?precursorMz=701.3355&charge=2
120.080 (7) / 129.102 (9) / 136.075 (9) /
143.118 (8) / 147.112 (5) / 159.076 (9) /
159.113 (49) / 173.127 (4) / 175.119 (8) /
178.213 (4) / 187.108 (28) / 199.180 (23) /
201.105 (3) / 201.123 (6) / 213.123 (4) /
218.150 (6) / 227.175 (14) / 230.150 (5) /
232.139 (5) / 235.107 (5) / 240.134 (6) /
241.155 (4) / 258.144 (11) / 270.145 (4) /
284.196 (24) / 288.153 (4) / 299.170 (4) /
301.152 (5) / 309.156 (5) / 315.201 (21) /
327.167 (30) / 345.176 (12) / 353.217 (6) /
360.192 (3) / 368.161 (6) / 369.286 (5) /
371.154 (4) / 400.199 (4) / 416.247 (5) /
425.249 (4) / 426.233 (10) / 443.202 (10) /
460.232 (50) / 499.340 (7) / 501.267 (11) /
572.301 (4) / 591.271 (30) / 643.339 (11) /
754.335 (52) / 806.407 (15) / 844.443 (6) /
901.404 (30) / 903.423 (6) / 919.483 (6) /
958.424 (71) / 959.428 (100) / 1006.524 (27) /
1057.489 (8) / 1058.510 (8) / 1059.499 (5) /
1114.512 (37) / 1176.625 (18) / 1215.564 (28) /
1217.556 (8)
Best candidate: SVTGVGFYMPMGR
Confidence in the match: very strong
Also possible: nothing close
PTMs: none; Precursor error: -1.2 ppm; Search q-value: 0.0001
Matched peaks:
- 120.080: immonium F
- 136.075: immonium Y
- 159.076: int(TG)
- 159.113: a2
- 173.127: int(VT-28)
- 175.119: y1
- 187.108: b2
- 201.123: int(VT)
- 232.139: y2
- 240.134: int(VTG-18)
- 258.144: int(VTG)
- 270.145: b3-18
- 288.153: b3
- 327.167: b4-18
- 345.176: b4
- 368.161: int(GFY)
- 426.233: b5-18
- 443.202: y4-17
- 460.232: y4
- 501.267: b6
- 591.271: y5
- 754.335: y6
- 901.404: y7
- 958.424: y8
- 1057.489: y9
- 1114.512: y10
- 1215.564: y11

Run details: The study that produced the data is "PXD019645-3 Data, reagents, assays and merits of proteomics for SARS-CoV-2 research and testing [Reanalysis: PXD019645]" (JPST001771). Sample conditions: material: cells. The peptides result from digestion with trypsin. Which instrument? Orbitrap Fusion Lumos.